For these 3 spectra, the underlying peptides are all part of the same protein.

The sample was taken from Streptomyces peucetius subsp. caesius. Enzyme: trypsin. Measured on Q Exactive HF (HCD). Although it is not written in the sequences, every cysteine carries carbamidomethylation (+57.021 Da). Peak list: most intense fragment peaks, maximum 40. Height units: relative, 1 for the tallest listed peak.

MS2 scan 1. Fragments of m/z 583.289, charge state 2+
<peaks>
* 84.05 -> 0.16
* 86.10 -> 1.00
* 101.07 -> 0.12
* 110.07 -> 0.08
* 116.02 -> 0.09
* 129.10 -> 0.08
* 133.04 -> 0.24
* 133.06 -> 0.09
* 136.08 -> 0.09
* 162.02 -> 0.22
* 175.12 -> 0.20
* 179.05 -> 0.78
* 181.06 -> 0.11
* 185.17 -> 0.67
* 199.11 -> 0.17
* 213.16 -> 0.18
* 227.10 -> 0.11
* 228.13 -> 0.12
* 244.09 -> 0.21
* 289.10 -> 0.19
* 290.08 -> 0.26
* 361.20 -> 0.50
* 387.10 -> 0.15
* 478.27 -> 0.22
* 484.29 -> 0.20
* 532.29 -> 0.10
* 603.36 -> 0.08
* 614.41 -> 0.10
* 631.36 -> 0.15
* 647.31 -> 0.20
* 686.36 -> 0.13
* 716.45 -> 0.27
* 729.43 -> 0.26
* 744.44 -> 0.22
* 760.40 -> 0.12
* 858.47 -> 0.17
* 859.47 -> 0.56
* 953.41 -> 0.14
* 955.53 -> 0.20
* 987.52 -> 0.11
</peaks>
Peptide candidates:
1. VLDRFIDQC, probability 99%
Peak labels: 86.10: immonium L/I, 179.05: y1, 185.17: a2, 859.47: b7, 716.45: a6, 290.08: y2-NH3, 133.04: immonium C(cam), 744.44: b6, 244.09: internal DQ, 484.29: b4, 289.10: y2-H2O, 213.16: b2, 84.05: immonium Q-NH3, 631.36: b5, 953.41: y7, 101.07: immonium Q, 987.52: b8, 532.29: internal LDRF, 603.36: a5

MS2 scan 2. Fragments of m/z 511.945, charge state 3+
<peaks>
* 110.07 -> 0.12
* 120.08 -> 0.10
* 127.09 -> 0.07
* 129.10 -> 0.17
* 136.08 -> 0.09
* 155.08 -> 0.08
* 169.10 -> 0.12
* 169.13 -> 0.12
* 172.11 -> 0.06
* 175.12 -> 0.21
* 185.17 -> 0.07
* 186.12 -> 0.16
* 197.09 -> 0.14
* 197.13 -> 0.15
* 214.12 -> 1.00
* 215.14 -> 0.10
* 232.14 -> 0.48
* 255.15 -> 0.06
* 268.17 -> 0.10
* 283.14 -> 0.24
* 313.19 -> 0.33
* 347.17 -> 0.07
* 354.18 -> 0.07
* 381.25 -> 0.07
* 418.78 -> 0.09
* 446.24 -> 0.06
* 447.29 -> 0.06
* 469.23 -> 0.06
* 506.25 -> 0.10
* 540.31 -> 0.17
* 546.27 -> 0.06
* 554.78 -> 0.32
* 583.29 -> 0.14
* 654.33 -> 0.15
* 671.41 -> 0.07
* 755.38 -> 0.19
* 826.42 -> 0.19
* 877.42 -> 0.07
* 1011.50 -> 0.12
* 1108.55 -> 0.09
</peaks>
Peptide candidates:
1. VNVIPGQATAHVDGR, probability 99%
Peak labels: 214.12: b2, 232.14: y2, 313.19: b3, 554.78: y11++, 283.14: internal PGQ, 175.12: y1, 755.38: y7, 826.42: y8, 186.12: a2, 654.33: y6, 583.29: y5, 197.09: b2-NH3, 1011.50: y10, 110.07: immonium H, 268.17: internal IPG, 506.25: y10++, 1108.55: y11, 155.08: internal PG, 354.18: internal PGQA, 127.09: internal PG-CO, 347.17: y3, 446.24: y4, 546.27: y11-NH3++, 469.23: y9-NH3++

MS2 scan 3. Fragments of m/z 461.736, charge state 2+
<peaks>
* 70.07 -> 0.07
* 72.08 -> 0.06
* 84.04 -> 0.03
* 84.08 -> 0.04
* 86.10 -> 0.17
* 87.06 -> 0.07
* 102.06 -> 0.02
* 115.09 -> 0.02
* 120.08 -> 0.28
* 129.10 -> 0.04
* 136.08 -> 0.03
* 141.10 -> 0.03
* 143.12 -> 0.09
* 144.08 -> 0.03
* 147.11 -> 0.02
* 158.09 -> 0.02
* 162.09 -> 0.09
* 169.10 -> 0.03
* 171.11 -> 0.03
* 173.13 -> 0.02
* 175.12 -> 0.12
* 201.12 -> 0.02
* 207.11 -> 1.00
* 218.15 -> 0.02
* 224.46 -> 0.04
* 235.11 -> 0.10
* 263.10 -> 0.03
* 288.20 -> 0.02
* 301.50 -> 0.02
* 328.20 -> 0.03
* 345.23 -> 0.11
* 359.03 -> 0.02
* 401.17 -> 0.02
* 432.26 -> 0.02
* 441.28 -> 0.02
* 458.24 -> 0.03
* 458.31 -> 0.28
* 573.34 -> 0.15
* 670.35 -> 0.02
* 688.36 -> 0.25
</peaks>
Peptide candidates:
1. SFDDLGIR, probability 99%
Peak labels: 207.11: a2, 120.08: immonium F, 458.31: y4, 688.36: y6, 86.10: immonium L/I, 573.34: y5, 175.12: y1, 345.23: y3, 235.11: b2, 143.12: internal LG-CO, 263.10: internal FD, 328.20: y3-NH3, 171.11: internal LG, 401.17: internal DDLG, 158.09: y1-NH3, 670.35: y6-H2O, 288.20: y2, 441.28: y4-NH3

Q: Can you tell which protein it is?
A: M20/M25/M40 family metallo-hydrolase (OGH68_07065, A0ABY6I5I4).

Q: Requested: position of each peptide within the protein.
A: VNVIPGQATAHVDGR (305-319), SFDDLGIR (389-396), VLDRFIDQC (433-441).

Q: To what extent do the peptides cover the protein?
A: That is 32 of 441 residues, so 7%.